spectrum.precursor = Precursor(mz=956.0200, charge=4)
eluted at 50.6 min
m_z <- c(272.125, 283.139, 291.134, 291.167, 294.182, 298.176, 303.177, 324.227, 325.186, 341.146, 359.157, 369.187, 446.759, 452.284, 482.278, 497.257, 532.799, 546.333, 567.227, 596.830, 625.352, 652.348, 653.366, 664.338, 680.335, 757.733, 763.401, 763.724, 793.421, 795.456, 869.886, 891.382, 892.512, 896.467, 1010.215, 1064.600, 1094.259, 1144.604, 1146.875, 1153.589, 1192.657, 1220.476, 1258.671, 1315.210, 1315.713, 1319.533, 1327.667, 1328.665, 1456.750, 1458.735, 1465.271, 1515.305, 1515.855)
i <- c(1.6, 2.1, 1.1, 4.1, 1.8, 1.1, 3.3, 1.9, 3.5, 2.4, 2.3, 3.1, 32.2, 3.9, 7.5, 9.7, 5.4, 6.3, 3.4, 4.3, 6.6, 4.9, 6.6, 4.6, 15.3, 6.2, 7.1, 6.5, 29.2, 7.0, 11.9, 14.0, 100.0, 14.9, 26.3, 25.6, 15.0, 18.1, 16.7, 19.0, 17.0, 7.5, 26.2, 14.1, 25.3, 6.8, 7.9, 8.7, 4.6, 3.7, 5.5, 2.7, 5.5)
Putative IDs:
1. LSAEAAHLPHLRPLPESQPSSSPLLQTAPGIKGHQR, 0.90
Calculated monoisotopic mass: 3820.0496 Da
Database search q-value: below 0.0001
Annotated peaks: {"272.125": "internal-AEA", "298.176": "y8(3+)", "303.177": "y2", "324.227": "internal-PLL", "359.157": "internal-SAEA", "446.759": "y8(2+)", "452.284": "internal-PLLQ", "482.278": "y9(2+)", "497.257": "y4", "532.799": "y10(2+)", "596.830": "y11(2+)", "625.352": "y5", "653.366": "y12(2+)", "680.335": "b7", "793.421": "b8", "795.456": "y7", "892.512": "y8", "1010.215": "y28(3+)", "1064.600": "y10", "1144.604": "b22-18(2+)", "1153.589": "b22(2+)", "1192.657": "y11", "1258.671": "b24(2+)", "1315.210": "b25(2+)", "1315.713": "b25(2+) isotope", "1456.750": "b28-17(2+)", "1465.271": "b28(2+)", "1515.855": "y14"}

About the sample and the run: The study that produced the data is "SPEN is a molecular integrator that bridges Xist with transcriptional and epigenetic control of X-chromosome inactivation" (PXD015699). The analysed material came from Mus musculus. Sample details: material: nuclear extract; extract: GFP-trap immunoprecipitate. The proteins had been digested by trypsin. The peptide ions were fragmented by HCD; the mass spectrometer was Q Exactive HF-X.